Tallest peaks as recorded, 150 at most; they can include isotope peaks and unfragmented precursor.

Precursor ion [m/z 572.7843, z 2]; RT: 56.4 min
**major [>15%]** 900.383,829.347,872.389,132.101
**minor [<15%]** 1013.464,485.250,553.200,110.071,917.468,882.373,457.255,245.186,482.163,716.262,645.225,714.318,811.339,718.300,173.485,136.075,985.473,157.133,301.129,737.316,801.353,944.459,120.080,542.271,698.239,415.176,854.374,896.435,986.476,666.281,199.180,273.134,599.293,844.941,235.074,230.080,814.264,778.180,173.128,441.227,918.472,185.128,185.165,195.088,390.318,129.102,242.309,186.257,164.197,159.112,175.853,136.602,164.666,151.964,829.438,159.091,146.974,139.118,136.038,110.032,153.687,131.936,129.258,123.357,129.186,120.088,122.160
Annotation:
imm(H)	110.07
y1	132.10
imm(Y)	136.08
a2	157.13
b2	185.13
internal HG	195.09
y2	245.19
internal YH-CO	273.13
internal YH	301.13
b8++	415.18
a4	457.26
b4	485.25
b5	542.27
b6	599.29
b7	714.32
a8	801.35
b8-H2O	811.34
b8	829.35
a9	872.39
b9-H2O	882.37
b9	900.38
a10	985.47
a10 iso1	986.48
b10	1013.46
Ranked matches:
1. ALYHGGDDALL: 99%
Monoisotopic mass: 1143.5560 Da; Precursor error: -1.7 ppm; Intensity explained: 75%; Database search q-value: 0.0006; From protein: Zinc finger HIT domain-containing protein 2 (ZNHIT2, Q9UHR6); Residues: 227-237; Organism: Homo sapiens; Stretches of unproven order: A1-L2, Y3-H4

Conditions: Species sampled: Homo sapiens. Digestion: none; peptides measured without protease treatment. Source instrument: Orbitrap Fusion.